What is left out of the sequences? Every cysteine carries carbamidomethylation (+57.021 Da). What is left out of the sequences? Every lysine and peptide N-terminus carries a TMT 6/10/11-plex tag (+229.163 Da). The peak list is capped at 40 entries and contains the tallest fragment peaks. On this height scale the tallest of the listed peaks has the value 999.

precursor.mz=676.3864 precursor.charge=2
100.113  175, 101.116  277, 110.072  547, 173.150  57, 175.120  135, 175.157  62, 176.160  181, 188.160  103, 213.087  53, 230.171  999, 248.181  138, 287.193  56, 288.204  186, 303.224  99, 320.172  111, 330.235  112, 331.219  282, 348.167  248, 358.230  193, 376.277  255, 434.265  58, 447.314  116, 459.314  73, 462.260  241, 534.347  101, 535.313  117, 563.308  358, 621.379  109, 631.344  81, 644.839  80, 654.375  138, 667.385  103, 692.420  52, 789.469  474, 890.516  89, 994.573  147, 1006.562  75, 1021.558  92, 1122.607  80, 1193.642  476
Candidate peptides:
* TMTPASSAK (almost certain)
PTMs: only the fixed ones
Monoisotopic mass: 1350.7583 Da
Mass error: -0.0 ppm
Share of listed intensity explained: 48%
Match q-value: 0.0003
Species: Oreochromis niloticus
Precursor neutral mass: 1350.758 Da
Order not fixed by the main ion series: none
Matched peaks:
100.113  175 <none>, 101.116  277 <none>, 110.072  547 <none>, 173.150  57 <none>, 175.120  135 <none>, 175.157  62 <none>, 176.160  181 <none>, 188.160  103 <none>, 213.087  53 <none>, 230.171  999 <whole tag>, 248.181  138 <none>, 287.193  56 <none>, 288.204  186 <none>, 303.224  99 <a1>, 320.172  111 <none>, 330.235  112 <none>, 331.219  282 <b1>, 348.167  248 <none>, 358.230  193 <none>, 376.277  255 <y1>, 434.265  58 <a2>, 447.314  116 <y2>, 459.314  73 <none>, 462.260  241 <b2>, 534.347  101 <y3>, 535.313  117 <a3>, 563.308  358 <b3>, 621.379  109 <y4>, 631.344  81 <none>, 644.839  80 <none>, 654.375  138 <none>, 667.385  103 <precursor-H2O++>, 692.420  52 <y5>, 789.469  474 <y6>, 890.516  89 <y7>, 994.573  147 <none>, 1006.562  75 <none>, 1021.558  92 <y8>, 1122.607  80 <none>, 1193.642  476 <none>

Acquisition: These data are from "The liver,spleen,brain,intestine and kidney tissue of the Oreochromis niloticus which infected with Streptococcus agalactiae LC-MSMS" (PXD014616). The sample was sourced from Oreochromis niloticus niloticus. Sample conditions: fraction: 5. The enzyme used for digestion was trypsin. For these measurements the instrument was Q Exactive and fragmentation was done by HCD.